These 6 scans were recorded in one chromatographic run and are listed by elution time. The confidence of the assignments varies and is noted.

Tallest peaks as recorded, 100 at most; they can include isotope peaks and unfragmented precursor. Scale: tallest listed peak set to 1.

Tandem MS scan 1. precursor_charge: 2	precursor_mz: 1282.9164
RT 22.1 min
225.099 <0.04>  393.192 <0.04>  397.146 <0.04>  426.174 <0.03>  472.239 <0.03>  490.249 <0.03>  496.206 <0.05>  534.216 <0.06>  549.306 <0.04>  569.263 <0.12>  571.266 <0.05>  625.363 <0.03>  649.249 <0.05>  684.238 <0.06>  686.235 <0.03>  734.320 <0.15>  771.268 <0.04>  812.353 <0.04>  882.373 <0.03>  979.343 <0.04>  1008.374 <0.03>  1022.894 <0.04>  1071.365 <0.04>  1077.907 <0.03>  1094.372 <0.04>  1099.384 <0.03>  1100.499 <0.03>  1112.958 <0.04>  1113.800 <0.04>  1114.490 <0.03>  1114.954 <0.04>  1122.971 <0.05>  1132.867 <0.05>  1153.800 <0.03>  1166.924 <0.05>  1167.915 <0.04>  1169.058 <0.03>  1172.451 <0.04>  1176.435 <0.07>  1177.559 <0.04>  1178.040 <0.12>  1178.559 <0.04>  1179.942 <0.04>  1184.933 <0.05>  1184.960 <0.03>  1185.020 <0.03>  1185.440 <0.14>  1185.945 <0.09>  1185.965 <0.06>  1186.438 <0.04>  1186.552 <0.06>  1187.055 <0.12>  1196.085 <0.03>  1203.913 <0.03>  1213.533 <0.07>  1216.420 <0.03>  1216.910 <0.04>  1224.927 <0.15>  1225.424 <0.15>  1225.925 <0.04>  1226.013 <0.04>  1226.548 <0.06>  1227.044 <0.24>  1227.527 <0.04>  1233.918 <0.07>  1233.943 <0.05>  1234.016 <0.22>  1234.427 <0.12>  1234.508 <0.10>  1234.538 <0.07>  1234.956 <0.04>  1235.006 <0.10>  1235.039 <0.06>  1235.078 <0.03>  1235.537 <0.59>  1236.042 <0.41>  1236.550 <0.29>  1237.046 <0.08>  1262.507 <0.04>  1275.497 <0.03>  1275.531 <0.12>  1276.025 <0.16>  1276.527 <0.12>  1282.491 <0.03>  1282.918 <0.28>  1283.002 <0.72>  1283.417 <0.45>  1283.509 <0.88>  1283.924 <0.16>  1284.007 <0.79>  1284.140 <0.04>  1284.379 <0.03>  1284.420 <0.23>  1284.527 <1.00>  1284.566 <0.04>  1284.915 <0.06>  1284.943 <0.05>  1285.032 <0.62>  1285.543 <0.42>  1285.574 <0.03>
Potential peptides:
- DGDHVC[+57.0215]SPTGPAS[+79.9663]SS[+79.9663]GEDDDEDR - 20%
- DGDHVC[+57.0215]SPTGPASS[+79.9663]S[+79.9663]GEDDDEDR - 15%
- DGDHVC[+57.0215]SPTGPAS[+79.9663]S[+79.9663]SGEDDDEDR - 15%
- DGDHVC[+57.0215]SPT[+79.9663]GPASS[+79.9663]SGEDDDEDR - 10%
The doubt is over which residue is modified.
Peaks accounted for, taking the likeliest candidate:
534.216 y4
649.249 y5
684.238 b6
771.268 b7
1176.435 y22-H3PO4(2+)
1216.420 y22-H2O(2+)
1008.374 b10-H2O
1233.943 p-H3PO4(2+)
1282.918 p(2+)
1283.417 p(2+) iso1
1283.924 p(2+) iso2

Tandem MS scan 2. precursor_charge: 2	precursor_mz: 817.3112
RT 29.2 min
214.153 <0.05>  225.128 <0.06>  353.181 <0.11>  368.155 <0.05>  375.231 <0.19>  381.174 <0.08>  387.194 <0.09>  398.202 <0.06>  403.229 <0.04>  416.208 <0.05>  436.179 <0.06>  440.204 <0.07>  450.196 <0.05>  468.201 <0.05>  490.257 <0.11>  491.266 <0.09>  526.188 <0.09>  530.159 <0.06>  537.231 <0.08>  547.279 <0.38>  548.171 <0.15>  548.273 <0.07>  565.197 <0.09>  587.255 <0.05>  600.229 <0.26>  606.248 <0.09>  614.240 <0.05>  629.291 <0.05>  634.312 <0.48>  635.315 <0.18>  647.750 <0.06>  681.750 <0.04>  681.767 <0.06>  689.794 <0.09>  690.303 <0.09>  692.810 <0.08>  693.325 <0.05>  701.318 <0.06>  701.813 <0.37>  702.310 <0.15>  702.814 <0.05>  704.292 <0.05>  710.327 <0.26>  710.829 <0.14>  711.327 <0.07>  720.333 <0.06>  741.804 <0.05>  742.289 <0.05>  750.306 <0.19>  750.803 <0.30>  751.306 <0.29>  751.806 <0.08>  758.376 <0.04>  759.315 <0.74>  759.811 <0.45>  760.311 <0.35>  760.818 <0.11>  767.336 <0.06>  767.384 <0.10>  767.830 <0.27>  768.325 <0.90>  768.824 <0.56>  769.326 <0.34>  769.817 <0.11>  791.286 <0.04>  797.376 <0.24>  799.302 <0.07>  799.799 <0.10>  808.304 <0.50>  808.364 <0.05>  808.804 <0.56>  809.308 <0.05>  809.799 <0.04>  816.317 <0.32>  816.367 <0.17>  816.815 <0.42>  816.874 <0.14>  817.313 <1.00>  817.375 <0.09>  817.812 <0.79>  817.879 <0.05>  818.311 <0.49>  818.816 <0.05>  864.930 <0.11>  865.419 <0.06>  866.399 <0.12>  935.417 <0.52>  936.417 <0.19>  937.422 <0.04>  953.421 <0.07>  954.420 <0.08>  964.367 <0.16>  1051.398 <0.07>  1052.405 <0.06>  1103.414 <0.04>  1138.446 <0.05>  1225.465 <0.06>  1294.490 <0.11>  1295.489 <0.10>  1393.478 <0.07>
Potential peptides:
- QLS[+79.9663]SSSS[+79.9663]YSGDISR - 85%
- QLSS[+79.9663]SSS[+79.9663]YSGDISR - 10%
The doubt is over which residue is modified.
Modified residues: phosphorylation on S3 and phosphorylation on S7
Elemental formula: C59H98N18O32P2
Peaks accounted for, taking the likeliest candidate:
375.231 y3
490.257 y4
547.279 y5
634.312 y6
797.376 y7
964.367 y8
1051.398 y9
1138.446 y10
1225.465 y11
866.399 y8-H3PO4
953.421 y9-H3PO4
1294.490 y12-H3PO4
647.750 y12-H3PO4(2+)
704.292 y13-H3PO4(2+)
398.202 b4-H3PO4
565.197 b5-H2O
214.153 a2
768.325 p-H3PO4(2+)
808.304 p-H2O(2+)
808.804 p-NH3(2+)
635.315 y6 iso1
768.824 p-H3PO4(2+) iso1
769.326 p-H3PO4(2+) iso2
809.308 p-NH3(2+) iso1
954.420 y9-H3PO4 iso1
1052.405 y9 iso1
1295.489 y12-H3PO4 iso1

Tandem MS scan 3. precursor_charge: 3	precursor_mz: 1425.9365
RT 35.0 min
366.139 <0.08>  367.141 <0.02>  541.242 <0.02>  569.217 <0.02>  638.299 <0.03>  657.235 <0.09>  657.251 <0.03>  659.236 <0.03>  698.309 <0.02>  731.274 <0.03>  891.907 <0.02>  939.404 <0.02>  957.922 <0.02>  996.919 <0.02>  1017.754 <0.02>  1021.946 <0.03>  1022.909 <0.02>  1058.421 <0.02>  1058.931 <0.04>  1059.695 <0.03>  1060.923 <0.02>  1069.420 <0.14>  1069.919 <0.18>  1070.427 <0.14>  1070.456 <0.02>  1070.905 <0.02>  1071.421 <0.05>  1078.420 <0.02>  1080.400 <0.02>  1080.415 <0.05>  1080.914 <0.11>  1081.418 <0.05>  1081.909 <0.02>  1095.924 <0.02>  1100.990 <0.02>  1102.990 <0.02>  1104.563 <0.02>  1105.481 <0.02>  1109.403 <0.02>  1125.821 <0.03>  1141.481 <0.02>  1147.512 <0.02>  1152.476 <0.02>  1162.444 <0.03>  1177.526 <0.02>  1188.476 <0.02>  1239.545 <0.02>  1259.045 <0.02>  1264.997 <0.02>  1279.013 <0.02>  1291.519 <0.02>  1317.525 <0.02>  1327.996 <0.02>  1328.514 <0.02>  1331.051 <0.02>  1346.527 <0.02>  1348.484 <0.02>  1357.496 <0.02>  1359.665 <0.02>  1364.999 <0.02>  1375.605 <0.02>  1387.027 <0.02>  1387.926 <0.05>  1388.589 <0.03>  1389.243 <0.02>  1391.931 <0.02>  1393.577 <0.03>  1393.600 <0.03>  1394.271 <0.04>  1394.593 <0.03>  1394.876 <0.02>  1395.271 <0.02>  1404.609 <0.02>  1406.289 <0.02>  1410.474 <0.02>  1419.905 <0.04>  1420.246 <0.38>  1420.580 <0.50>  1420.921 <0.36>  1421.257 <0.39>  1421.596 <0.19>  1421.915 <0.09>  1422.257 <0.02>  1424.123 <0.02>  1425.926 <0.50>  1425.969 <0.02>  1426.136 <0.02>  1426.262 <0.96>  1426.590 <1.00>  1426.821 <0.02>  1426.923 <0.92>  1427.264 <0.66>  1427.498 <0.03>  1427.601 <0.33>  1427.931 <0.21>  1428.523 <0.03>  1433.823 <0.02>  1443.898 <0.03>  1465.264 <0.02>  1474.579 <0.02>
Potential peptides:
- QPQENTTHVEEVTEAGDSEGEQSYFVST[+79.9663]PDEHPGGHDR - 15%
- QPQENTTHVEEVTEAGDSEGEQS[+79.9663]YFVSTPDEHPGGHDR - 10%
- QPQENTTHVEEVTEAGDSEGEQSYFVS[+79.9663]TPDEHPGGHDR - 10%
- QPQENTTHVEEVTEAGDS[+79.9663]EGEQSYFVSTPDEHPGGHDR - 5%
The doubt is over which residue is modified.
Peaks accounted for, taking the likeliest candidate:
541.242 y5
638.299 y6
1069.420 y18(2+)
1162.444 y20(2+)
698.309 b6
891.907 y16-H3PO4(2+)
1060.923 y18-NH3(2+)
1393.577 y26-H3PO4(2+)
1147.512 b10-NH3
1375.605 b12-NH3
1388.589 b25-NH3(2+)
1419.905 p-H2O(3+)
1420.246 p-NH3(3+)
1069.919 y18(2+) iso1
1070.427 y18(2+) iso2
1420.580 p-NH3(3+) iso1
1420.921 p-NH3(3+) iso2
1421.257 p-NH3(3+) iso3

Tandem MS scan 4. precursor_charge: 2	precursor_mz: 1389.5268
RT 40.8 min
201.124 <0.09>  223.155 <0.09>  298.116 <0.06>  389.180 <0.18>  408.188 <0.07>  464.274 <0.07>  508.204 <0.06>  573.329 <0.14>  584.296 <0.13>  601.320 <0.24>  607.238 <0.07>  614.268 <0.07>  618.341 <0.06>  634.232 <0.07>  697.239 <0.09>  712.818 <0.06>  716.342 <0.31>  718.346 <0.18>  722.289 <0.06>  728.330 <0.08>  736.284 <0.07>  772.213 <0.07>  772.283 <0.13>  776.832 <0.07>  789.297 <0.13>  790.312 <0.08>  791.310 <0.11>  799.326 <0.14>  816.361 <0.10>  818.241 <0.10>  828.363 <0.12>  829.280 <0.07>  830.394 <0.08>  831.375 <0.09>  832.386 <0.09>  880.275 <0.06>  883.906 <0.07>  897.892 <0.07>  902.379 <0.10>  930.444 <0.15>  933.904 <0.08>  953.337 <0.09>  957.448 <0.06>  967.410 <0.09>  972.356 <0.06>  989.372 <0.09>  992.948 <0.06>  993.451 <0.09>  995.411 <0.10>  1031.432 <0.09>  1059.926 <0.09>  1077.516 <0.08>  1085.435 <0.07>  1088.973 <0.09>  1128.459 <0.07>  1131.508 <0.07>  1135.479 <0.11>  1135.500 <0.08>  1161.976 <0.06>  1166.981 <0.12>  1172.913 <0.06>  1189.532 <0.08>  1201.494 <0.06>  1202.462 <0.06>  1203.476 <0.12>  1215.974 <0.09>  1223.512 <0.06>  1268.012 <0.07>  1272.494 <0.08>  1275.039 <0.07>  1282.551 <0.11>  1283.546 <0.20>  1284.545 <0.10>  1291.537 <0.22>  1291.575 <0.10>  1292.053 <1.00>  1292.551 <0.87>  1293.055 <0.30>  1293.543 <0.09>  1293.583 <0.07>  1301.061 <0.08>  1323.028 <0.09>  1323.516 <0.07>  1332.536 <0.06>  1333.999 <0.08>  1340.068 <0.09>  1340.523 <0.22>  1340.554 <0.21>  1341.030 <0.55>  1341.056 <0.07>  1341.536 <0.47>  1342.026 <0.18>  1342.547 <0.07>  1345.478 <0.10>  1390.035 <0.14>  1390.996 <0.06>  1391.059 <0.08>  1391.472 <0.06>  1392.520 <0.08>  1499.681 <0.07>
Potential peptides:
- HIVNHDDVFEESEELS[+79.9663]S[+79.9663]DEEMK - 40%
- HIVNHDDVFEES[+79.9663]EELSS[+79.9663]DEEMK - 30%
- HIVNHDDVFEES[+79.9663]EELS[+79.9663]SDEEMK - 20%
The doubt is over which residue is modified.
Peaks accounted for, taking the likeliest candidate:
601.320 b5
716.342 b6
831.375 b7
930.444 b8
1077.516 b9
1345.478 y11-H3PO4
584.296 b5-NH3
1189.532 b10-NH3
223.155 a2
573.329 a5
1340.554 p-H3PO4(2+)
832.386 b7 iso1
1341.056 p-H3PO4(2+) iso1

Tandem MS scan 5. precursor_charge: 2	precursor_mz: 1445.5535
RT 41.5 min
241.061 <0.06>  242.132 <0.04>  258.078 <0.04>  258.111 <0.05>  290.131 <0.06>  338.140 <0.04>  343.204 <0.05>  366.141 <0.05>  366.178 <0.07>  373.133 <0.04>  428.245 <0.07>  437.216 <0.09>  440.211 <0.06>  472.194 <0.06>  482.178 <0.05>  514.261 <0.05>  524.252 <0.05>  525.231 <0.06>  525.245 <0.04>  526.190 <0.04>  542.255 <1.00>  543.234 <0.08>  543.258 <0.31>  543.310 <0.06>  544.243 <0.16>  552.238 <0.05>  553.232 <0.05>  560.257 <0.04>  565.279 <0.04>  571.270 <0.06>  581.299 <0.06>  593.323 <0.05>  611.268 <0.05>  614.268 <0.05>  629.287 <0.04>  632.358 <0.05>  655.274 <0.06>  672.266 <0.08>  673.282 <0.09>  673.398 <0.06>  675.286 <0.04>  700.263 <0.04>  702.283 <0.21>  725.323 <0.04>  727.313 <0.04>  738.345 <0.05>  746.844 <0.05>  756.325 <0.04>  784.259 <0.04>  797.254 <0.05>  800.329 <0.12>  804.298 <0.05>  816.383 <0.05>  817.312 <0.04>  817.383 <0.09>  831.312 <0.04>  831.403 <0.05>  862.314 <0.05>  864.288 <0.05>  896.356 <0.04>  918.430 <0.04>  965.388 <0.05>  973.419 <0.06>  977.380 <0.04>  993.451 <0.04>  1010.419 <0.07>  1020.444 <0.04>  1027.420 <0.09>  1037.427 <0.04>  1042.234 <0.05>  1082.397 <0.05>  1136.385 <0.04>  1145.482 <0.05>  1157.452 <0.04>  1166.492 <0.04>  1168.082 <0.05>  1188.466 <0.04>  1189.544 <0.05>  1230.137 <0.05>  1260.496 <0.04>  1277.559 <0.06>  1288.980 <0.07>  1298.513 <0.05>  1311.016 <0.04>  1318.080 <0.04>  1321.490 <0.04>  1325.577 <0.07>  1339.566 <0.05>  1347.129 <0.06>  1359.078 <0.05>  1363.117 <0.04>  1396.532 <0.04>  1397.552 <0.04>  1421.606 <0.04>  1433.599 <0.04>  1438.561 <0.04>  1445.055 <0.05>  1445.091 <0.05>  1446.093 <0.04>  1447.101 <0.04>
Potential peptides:
- DGAELGEAGGSTPNT[+79.9663]VTM[+15.9949]EM[+15.9949]QC[+57.0215]PPGNAS - 30%
- DGAELGEAGGSTPNTVT[+79.9663]M[+15.9949]EM[+15.9949]QC[+57.0215]PPGNAS - 30%
- DGAELGEAGGST[+79.9663]PNTVTM[+15.9949]EM[+15.9949]QC[+57.0215]PPGNAS - 25%
The doubt is over which residue is modified.
Peaks accounted for, taking the likeliest candidate:
542.255 y6
702.283 y7
977.380 y9
373.133 b4
543.234 b6
672.266 b7
800.329 b9
524.252 y6-H2O
525.231 b6-H2O
725.323 b8-H2O
1027.420 b12-H2O
1339.566 b15-H3PO4
543.258 y6 iso1

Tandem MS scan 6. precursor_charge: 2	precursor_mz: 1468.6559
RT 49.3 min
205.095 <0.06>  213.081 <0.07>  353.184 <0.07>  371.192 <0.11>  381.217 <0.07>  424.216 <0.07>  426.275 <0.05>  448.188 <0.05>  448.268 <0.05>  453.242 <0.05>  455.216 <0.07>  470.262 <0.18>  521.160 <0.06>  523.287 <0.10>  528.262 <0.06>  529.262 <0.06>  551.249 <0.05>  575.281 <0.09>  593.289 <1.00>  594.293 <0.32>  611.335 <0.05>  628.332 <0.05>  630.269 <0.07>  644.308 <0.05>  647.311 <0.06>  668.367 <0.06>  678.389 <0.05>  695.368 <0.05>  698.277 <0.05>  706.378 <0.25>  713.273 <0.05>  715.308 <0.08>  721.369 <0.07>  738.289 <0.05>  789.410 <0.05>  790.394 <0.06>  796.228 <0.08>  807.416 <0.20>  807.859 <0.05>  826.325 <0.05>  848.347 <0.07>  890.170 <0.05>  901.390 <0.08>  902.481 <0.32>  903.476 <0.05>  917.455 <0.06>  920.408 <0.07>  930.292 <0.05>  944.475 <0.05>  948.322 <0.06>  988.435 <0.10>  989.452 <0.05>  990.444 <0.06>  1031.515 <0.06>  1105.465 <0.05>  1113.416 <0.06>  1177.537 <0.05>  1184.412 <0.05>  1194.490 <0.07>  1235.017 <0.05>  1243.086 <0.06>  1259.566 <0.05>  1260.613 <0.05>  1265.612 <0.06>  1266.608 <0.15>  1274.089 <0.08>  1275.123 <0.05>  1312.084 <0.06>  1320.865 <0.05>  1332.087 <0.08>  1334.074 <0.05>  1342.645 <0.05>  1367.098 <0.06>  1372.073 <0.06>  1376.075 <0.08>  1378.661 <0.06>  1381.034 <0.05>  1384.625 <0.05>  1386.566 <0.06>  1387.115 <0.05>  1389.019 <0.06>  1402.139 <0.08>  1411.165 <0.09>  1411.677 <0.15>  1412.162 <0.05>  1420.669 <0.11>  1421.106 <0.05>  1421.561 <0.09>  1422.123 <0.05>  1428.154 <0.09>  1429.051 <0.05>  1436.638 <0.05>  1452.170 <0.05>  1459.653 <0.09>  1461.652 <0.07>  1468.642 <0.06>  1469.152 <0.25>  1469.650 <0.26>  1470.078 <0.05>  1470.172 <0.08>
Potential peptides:
- VSSPVASGM[+15.9949]SS[+79.9663]PSGGSTVSFSHTLPDFSK - 40%
- VSSPVASGM[+15.9949]SSPSGGS[+79.9663]TVSFSHTLPDFSK - 15%
- VSSPVASGM[+15.9949]S[+79.9663]SPSGGSTVSFSHTLPDFSK - 10%
- VSSPVASGM[+15.9949]SSPS[+79.9663]GGSTVSFSHTLPDFSK - 10%
The doubt is over which residue is modified.
Peaks accounted for, taking the likeliest candidate:
381.217 y3
593.289 y5
706.378 y6
807.416 y7
944.475 y8
1031.515 y9
1265.612 y11
1332.087 y26(2+)
371.192 b4
470.262 b5
628.332 b7
575.281 y5-H2O
789.410 y7-H2O
790.394 y7-NH3
1367.098 y27-NH3(2+)
353.184 b4-H2O
523.287 b6-H2O
988.435 b11-H3PO4
1459.653 p-H2O(2+)
594.293 y5 iso1

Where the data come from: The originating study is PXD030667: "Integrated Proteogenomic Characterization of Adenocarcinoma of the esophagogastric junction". Organism of origin: Homo sapiens. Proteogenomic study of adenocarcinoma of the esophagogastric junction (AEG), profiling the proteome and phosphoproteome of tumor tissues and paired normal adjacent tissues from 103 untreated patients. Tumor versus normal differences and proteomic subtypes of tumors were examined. The protease here was trypsin. Data acquired on autoflex.